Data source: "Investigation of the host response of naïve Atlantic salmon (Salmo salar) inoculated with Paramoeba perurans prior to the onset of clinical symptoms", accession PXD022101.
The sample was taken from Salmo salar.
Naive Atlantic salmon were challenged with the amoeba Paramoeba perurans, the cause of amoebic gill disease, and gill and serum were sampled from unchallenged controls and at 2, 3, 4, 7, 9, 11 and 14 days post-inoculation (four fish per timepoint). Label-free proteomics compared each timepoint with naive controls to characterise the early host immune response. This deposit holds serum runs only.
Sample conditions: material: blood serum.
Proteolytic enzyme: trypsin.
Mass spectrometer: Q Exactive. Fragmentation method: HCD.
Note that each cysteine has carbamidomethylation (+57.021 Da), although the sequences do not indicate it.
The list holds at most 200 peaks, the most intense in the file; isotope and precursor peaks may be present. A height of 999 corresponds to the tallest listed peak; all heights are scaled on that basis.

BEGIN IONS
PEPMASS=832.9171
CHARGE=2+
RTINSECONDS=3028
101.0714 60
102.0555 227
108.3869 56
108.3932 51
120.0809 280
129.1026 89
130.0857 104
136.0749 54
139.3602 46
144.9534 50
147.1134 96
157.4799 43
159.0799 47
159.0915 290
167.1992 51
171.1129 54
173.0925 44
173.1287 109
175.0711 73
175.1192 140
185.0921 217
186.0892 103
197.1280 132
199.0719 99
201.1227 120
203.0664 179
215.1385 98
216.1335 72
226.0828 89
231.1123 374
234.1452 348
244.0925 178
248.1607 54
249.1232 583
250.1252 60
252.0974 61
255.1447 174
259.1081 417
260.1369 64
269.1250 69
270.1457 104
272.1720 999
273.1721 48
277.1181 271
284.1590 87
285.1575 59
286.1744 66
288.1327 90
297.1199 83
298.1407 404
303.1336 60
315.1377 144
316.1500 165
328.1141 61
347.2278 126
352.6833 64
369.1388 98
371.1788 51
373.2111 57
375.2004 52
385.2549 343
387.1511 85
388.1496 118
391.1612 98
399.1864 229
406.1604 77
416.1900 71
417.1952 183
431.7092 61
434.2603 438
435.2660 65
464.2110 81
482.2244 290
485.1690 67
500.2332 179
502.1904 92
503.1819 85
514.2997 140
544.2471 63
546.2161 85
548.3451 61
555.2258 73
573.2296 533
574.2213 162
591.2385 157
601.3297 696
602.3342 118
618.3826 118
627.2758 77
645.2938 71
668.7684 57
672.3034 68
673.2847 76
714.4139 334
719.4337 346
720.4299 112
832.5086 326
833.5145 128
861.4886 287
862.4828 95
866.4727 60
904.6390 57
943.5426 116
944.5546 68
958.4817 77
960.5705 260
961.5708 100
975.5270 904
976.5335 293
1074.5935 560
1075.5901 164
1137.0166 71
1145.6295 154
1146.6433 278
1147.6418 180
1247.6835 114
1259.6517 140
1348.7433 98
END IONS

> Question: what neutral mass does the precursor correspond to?
Neutral mass: 1663.820 Da; formula: (m/z − 1.00728) × 2.

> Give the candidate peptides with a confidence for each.
EFENAVNFISEIPR
Est. probability: 0.99

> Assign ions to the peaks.
175.12  y1 +R
272.17  y2 +P
385.25  y3 +I
514.30  y4 +E
601.33  y5 +S
714.41  y6 +I
861.49  y7 +F
975.53  y8 +N
1074.59  y9 +V
1145.63  y10 +A
277.12  b2 +EF
406.16  b3 +E
591.24  b5 +NA
255.14  y2-NH3
259.11  b2-H2O
388.15  b3-H2O
502.19  b4-H2O
503.18  b4-NH3
573.23  b5-H2O
574.22  b5-NH3
672.30  b6-H2O
673.28  b6-NH3
102.06  a1
249.12  a2
171.11  AV internal
173.13  IS-CO internal
186.09  NA internal
201.12  IS internal
226.08  EN-H2O internal
244.09  EN internal
285.16  NAV internal
375.20  NFI internal
391.16  FEN internal
120.08  F immonium
250.13  a2 13C
602.33  y5 13C
976.53  y8 13C
1075.59  y9 13C
Probably mixed in: DSITTWQITAISLSK, 2+, precursor 832.45. Ions: y1 147.11, b2 203.07, y2 234.15, b3 316.15, y3 347.23, b4 417.20, y4 434.26, y6 618.38, y7 719.43, y8 832.51, y9 960.57, y10 1146.64, y12 1348.74